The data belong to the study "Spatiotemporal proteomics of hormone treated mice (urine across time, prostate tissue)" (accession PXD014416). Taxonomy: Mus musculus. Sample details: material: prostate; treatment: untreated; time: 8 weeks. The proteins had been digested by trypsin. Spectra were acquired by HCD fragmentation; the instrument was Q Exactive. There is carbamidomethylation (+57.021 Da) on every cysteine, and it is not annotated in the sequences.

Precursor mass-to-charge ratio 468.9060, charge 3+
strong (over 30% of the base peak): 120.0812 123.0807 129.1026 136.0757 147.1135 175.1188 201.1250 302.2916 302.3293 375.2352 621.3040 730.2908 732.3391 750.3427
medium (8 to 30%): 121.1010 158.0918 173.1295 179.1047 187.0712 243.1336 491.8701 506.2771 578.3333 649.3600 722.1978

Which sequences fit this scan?
ELEGLLEDMSIR, high

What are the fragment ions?
175.1188 → y1
375.2352 → y3
506.2771 → y4
621.3040 → y5
750.3427 → y6
243.1336 → b2
158.0918 → y1-17
732.3391 → y6-18

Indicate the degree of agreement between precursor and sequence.
The theoretical value, m/z 468.9062, yields a relative error of -0.3 ppm.

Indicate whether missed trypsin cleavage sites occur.
No missed sites.

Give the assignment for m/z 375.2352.
The ion y3 gives the peak at m/z 375.2352; it corresponds to the last 3 residues (SIR), charge 1+.

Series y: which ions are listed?
y1, y3, y4, y5 and y6.